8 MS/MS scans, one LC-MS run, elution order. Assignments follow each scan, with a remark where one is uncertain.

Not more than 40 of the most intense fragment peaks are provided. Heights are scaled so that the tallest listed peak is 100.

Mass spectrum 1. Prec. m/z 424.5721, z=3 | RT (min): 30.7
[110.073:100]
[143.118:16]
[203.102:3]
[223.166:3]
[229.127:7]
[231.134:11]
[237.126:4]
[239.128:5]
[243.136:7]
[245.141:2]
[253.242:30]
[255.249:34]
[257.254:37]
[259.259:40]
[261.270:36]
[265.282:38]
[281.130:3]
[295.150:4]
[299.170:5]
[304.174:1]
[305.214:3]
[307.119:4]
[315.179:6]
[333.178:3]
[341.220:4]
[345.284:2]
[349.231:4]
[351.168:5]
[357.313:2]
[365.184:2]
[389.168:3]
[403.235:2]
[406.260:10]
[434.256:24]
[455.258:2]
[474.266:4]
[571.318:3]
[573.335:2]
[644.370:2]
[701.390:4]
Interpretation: [TMTpro]-EHGAVAVER (firm, 99%)
Fragment ions: y4 (474.27), y5 (573.34), y6 (644.37), y7 (701.39), b1 (434.26), b2 (571.32), y4-NH3^2+ (229.13), a1 (406.26), int. GAVA (299.17), int. AVAV (341.22), H immonium (110.07), cleaved tag (305.21)

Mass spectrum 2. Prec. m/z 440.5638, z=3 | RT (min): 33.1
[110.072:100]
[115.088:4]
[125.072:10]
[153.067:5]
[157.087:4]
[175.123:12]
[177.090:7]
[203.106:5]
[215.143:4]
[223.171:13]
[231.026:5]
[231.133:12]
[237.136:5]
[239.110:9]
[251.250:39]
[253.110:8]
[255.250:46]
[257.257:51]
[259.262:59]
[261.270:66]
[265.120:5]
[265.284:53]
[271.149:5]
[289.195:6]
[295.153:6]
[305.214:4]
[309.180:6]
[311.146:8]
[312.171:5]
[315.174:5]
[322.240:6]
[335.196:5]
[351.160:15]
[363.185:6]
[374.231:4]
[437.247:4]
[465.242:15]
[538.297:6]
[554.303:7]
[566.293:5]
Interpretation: [TMTpro]-C[Carbamidomethyl]TAEIEHR (good, 90%)
Fragment ions: y4 (554.30), b1 (465.24), b2 (566.29), y2-NH3 (295.15), a1 (437.25), a2 (538.30), H immonium (110.07), cleaved tag (305.21)

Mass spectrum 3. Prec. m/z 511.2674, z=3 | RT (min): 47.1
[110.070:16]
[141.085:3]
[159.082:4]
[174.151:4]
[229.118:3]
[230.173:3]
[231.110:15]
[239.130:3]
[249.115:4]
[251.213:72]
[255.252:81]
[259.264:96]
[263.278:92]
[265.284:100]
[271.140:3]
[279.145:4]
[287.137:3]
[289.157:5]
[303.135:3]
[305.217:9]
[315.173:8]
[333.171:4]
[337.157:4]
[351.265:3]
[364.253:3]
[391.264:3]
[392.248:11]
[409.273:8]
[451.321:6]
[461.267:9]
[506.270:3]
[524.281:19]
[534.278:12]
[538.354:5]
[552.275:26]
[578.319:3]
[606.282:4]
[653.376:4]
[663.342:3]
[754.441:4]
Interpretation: [TMTpro]-SC[Carbamidomethyl]PETDSK[TMTpro] (good, 90%)
Fragment ions: y1 (451.32), y2 (538.35), y3 (653.38), y4 (754.44), b1 (392.25), b2 (552.28), a1 (364.25), a2 (524.28), cleaved tag (305.22)

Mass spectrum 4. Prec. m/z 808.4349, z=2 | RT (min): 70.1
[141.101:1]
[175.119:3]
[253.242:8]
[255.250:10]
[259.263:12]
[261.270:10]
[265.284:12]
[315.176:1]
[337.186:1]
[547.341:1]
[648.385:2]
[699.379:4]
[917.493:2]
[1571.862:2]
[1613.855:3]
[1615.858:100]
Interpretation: [TMTpro]-ELTGPDTPASPAR (good, 90%)
Fragment ions: y1 (175.12), y7 (699.38), b2 (547.34), b3 (648.39), b6 (917.49), parent (1615.86)

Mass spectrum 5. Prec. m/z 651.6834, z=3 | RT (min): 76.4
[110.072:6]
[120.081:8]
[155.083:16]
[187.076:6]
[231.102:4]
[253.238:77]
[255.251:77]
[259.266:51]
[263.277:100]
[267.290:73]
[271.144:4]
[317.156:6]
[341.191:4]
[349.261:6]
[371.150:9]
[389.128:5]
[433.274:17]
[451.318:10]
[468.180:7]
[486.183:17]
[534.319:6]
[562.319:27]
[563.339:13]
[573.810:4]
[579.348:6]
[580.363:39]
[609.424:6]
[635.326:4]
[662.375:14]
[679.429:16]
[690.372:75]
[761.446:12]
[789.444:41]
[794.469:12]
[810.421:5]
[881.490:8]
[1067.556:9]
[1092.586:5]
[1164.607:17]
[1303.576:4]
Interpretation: [TMTpro]-QEQVPGESDVEK[TMTpro] (firm, 99%)
Fragment ions: y1 (451.32), y2 (580.36), y3 (679.43), y5 (881.49), y7 (1067.56), y8 (1164.61), b1 (433.27), b2 (562.32), b3 (690.37), b4 (789.44), y2-NH3 (563.34), a2 (534.32), a3 (662.38), a4 (761.45), int. GESD (389.13), int. PGESD (486.18)

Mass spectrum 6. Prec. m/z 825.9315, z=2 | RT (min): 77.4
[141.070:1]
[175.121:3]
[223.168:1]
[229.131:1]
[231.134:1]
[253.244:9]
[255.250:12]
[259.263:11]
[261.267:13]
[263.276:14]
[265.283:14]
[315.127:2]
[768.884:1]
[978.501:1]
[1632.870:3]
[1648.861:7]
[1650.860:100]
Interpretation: [TMTpro]-EGTESAVLQDAAR (tentative, 60%); other (tentative, 40%)
Fragment ions: y1 (175.12), b7 (978.50), y2-NH3 (229.13), parent (1650.86)

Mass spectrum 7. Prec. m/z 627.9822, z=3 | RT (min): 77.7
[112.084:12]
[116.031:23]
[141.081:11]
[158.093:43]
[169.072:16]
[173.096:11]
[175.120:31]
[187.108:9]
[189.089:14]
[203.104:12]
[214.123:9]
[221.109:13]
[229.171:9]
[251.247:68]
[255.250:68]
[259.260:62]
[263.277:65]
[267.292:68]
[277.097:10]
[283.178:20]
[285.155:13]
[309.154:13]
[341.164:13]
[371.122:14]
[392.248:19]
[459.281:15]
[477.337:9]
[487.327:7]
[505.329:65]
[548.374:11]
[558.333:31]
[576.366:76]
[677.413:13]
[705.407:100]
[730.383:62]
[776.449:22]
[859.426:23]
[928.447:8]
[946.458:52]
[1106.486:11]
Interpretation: [TMTpro]-SLAEAC[Carbamidomethyl]SEGDVNAVR (firm, 99%)
Fragment ions: y1 (175.12), y5 (558.33), y7 (730.38), y8 (859.43), y9 (946.46), y10 (1106.49), b1 (392.25), b2 (505.33), b3 (576.37), b4 (705.41), b5 (776.45), y1-NH3 (158.09), y9-H2O (928.45), a2 (477.34), a3 (548.37), a4 (677.41), int. VNA (285.16)

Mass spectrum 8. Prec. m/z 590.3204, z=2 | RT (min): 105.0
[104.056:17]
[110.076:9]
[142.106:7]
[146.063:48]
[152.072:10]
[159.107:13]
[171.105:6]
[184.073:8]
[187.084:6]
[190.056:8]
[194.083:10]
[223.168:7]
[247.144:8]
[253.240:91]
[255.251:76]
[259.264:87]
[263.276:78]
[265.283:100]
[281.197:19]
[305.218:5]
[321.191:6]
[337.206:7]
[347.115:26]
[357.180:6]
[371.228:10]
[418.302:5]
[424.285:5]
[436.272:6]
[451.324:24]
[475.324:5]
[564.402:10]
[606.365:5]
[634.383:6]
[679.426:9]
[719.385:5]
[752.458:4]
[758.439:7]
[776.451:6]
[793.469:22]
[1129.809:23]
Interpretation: [Acetyl]-MNVNDLK[TMTpro] (good, 90%)
Fragment ions: y1 (451.32), y2 (564.40), y3 (679.43), y4 (793.47), y4-NH3 (776.45), a1 (146.06)

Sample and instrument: Species of origin: Cricetulus griseus. Digestion protease: trypsin. For these measurements the instrument was timsTOF Pro.